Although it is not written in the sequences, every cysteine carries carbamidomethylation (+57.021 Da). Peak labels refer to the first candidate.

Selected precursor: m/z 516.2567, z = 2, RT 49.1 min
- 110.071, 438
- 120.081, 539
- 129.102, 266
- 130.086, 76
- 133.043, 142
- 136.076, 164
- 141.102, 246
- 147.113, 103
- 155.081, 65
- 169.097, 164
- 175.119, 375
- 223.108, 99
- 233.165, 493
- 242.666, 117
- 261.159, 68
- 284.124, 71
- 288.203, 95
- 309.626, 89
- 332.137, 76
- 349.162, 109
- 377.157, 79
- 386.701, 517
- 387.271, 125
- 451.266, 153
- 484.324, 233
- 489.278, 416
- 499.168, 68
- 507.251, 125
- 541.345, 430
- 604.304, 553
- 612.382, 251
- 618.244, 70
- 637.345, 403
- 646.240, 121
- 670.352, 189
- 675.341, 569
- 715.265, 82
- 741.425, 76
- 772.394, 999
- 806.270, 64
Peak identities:
y1 +R	175.119
y2 +L	288.203
y3 +Y	451.266
y4 +W	637.345
b4-H2O	377.157
prec-H2O(2+)	507.251
imm. H	110.071
imm. Y	136.076
Proposed sequence: EGAHWYLR
ID confidence: 98%
Mods: none
Chemical formula: C48H66N14O12
Calculated mass: 1030.4985 Da
Precursor error: +0.4 ppm
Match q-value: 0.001
Observed mass: 1030.499 Da
Order not fixed by the main ion series: E1-H4
Probably co-isolated: SGCHGFCEAGPLVR [z=3] - y3 387.271, y4 484.324, b5 499.168, y5 541.345, y6 612.382, b6 646.240, y7 741.425, b7 806.270

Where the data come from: The protein sample was treated with trypsin for digestion. Spectra from Orbitrap Exploris 480, fragmentation method HCD.